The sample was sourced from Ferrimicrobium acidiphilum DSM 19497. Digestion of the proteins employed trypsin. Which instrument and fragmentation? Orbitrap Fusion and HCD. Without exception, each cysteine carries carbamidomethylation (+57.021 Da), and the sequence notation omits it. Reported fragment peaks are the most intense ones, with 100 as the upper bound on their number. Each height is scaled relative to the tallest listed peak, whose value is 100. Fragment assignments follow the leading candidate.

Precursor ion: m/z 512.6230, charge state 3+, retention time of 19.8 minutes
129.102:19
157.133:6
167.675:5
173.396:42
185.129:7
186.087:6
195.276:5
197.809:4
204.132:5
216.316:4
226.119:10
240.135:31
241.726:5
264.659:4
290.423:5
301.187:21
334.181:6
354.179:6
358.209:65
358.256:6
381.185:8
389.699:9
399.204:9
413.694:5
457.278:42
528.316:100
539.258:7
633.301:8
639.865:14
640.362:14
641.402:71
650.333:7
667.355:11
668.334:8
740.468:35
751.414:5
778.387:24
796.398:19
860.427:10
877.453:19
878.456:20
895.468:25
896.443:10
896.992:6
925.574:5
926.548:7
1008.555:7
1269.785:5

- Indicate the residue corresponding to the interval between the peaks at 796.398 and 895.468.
  The two peaks differ by 99.070; this matches valine (V), residue mass 99.068.

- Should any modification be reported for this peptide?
  No, none.

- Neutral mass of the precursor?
  Result 1534.847 Da; calc: (m/z − 1.00728) × 3.

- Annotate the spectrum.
  204.132 -> y2 | 301.187 -> y3 | 358.209 -> y4 | 457.278 -> y5 | 528.316 -> y6 | 264.659 -> y6 2+ | 641.402 -> y7 | 740.468 -> y8 | 639.865 -> y13 2+ | 668.334 -> b6 | 796.398 -> b7 | 895.468 -> b8 | 1008.555 -> b9 | 129.102 -> y1-H2O | 240.135 -> b2-H2O | 650.333 -> b6-H2O | 778.387 -> b7-H2O | 389.699 -> b7-H2O 2+ | 877.453 -> b8-H2O | 157.133 -> int(LA-CO) | 185.129 -> int(LA) | 186.087 -> int(QG) | 226.119 -> int(PQ) | 354.179 -> int(PQQ) | 539.258 -> int(PQQGQ) | 640.362 -> y13 2+ 13C | 878.456 -> b8-H2O 13C

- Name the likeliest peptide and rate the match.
  EKPQQGQVLAVGPGK (0.99)

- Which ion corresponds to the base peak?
  For m/z 528.316, the assignment is y6: the last 6 residues (AVGPGK), charge 1+.

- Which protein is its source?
  Co-chaperonin GroES (groS1, A0A0D8FX15), residues 33 to 47.

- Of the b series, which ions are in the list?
  b6, b7, b8 and b9.

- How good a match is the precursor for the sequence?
  The calculated m/z equals 512.6229; accordingly, the error equals +0.3 ppm.